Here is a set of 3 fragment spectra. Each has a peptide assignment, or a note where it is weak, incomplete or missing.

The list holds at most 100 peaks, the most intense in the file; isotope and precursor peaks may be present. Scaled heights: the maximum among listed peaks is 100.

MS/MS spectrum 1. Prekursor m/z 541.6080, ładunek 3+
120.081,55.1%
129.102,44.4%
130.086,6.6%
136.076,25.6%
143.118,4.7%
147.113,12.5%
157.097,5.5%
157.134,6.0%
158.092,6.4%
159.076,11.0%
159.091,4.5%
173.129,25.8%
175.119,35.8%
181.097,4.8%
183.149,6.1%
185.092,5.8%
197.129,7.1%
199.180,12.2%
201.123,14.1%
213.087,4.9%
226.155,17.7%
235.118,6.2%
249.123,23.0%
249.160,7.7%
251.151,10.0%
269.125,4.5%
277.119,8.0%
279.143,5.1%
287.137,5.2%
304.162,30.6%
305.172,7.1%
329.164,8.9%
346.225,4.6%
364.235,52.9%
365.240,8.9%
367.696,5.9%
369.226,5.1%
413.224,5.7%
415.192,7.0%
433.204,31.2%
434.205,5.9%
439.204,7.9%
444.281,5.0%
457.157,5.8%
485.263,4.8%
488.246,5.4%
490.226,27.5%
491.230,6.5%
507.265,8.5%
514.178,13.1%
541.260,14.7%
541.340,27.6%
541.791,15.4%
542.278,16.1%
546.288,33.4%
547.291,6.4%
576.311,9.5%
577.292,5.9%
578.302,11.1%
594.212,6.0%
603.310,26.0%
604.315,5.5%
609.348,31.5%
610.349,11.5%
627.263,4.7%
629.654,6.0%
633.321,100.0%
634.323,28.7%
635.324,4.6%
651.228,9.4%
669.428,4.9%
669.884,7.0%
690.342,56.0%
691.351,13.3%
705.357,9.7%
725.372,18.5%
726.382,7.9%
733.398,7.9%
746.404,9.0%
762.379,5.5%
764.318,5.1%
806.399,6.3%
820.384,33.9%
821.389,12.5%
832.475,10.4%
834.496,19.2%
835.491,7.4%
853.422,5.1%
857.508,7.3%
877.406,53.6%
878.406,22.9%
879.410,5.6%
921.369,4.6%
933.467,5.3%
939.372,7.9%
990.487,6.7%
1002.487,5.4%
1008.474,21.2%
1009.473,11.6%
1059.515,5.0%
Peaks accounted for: 175.12 [y1]; 304.16 [y2]; 433.20 [y3]; 546.29 [y4]; 633.32 [y5]; 746.40 [y6]; 364.24 [b3]; 576.31 [b5]; 762.38 [b6]; 877.41 [b7]; 439.20 [b7²⁺]; 990.49 [b8]; 158.09 [y1-NH3]; 287.14 [y2-NH3]; 415.19 [y3-H2O]; 346.23 [b3-H2O]; 1059.52 [b9-H2O]; 199.18 [a2]; 514.18 [PDE(cam)D internal]; 627.26 [PDE(cam)DI internal]; 365.24 [b3 iso1]; 434.21 [y3 iso1]; 547.29 [y4 iso1]; 634.32 [y5 iso1]; 635.32 [y5 iso2]; 878.41 [b7 iso1]; 879.41 [b7 iso2]
First choice: LIHPDE(cam)DISLEER 0.45; or LIHPDED(cam)ISLEER 0.30

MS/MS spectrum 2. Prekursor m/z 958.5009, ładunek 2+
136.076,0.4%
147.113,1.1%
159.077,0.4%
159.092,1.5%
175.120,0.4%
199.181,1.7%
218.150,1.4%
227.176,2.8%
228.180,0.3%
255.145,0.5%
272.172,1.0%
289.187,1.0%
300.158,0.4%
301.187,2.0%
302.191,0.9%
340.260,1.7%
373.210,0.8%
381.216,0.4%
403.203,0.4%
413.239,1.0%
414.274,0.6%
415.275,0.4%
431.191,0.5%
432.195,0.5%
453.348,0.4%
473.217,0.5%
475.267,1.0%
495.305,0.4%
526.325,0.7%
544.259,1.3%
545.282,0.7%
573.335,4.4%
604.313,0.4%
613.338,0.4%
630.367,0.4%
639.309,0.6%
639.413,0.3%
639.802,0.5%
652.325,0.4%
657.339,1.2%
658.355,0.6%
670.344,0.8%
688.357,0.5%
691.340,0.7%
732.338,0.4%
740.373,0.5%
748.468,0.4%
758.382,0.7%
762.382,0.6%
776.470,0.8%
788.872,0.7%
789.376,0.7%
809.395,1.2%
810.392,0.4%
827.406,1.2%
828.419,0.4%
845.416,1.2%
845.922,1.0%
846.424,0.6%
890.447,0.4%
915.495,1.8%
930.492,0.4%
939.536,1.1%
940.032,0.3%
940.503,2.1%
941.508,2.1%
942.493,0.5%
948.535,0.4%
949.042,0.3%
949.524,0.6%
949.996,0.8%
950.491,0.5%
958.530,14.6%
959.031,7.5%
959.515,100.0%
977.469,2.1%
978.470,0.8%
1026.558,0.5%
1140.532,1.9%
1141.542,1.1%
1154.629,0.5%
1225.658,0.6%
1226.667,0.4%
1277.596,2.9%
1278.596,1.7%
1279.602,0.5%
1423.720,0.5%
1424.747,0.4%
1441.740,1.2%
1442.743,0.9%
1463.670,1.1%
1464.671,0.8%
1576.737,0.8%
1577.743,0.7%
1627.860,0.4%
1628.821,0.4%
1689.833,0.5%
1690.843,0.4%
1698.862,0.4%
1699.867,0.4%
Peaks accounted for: 147.11 [y1]; 218.15 [y2]; 289.19 [y3]; 475.27 [y4]; 604.31 [y5]; 691.34 [y6]; 762.38 [y7]; 890.45 [y8]; 977.47 [y9]; 1140.53 [y10]; 1277.60 [y11]; 639.31 [y11²⁺]; 1463.67 [y12]; 732.34 [y12²⁺]; 1576.74 [y13]; 788.87 [y13²⁺]; 1689.83 [y14]; 845.42 [y14²⁺]; 227.18 [b2]; 340.26 [b3]; 453.35 [b4]; 639.41 [b5]; 776.47 [b6]; 939.54 [b7]; 1026.56 [b8]; 1154.63 [b9]; 1225.66 [b10]; 613.34 [b10²⁺]; 1441.74 [b12]; 1698.86 [b14]; 1423.72 [b12-H2O]; 199.18 [a2]; 950.00 [parent-NH3²⁺]; 159.08 [AS internal]; 300.16 [LE(cam) internal]; 413.24 [ILE(cam) internal]; 526.33 [IILE(cam) internal]; 136.08 [imm(Y)]; 159.09 [imm(W)]; 228.18 [b2 iso1]; 789.38 [y13²⁺ iso1]; 845.92 [y14²⁺ iso1]; 846.42 [y14²⁺ iso2]; 950.49 [parent-NH3²⁺ iso1]; 978.47 [y9 iso1]; 1141.54 [y10 iso1]; 1226.67 [b10 iso1]; 1278.60 [y11 iso1]; 1279.60 [y11 iso2]; 1442.74 [b12 iso1]; 1464.67 [y12 iso1]; 1577.74 [y13 iso1]; 1690.84 [y14 iso1]; 1699.87 [b14 iso1]
First choice: LIILE(cam)HYSQASEWAAK 0.90
Theoretical neutral mass: 1914.9840 Da
Organism: Homo sapiens
Residues whose order the peaks leave open: none

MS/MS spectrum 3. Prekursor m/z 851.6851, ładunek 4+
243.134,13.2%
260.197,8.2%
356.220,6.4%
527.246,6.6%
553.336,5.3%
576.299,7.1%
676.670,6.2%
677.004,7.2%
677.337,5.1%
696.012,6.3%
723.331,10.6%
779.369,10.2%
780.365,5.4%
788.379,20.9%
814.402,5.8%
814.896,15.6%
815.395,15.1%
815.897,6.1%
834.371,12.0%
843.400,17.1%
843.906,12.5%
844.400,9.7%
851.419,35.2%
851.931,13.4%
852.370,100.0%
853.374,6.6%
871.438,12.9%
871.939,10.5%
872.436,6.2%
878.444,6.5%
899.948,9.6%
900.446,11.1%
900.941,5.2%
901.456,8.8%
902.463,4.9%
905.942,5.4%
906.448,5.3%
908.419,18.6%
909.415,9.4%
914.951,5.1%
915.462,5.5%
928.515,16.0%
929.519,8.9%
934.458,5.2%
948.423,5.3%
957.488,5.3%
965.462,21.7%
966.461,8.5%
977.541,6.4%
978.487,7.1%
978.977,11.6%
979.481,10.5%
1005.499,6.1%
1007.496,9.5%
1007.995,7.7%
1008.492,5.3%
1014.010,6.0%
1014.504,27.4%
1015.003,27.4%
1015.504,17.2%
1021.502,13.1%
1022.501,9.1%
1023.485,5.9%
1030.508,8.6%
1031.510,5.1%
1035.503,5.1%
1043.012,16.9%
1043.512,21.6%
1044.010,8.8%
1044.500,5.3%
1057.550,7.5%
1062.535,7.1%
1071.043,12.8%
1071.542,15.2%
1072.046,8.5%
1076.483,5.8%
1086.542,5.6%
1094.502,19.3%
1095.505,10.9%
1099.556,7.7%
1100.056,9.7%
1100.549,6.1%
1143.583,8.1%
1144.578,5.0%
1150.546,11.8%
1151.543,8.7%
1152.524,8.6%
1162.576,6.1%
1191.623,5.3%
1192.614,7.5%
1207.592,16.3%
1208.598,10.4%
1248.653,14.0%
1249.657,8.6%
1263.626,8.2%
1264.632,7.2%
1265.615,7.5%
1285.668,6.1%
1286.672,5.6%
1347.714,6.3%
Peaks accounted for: -
First choice: no reliable match

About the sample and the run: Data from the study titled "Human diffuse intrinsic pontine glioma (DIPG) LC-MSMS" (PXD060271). Species: Homo sapiens. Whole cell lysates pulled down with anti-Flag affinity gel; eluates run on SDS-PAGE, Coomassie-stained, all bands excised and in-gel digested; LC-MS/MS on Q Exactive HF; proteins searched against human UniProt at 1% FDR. Conditions of this sample: material: cells; extract: anti-Flag immunoprecipitation. Protein digestion was performed with trypsin. The mass spectrometer used was Q Exactive HF, with HCD as the fragmentation method.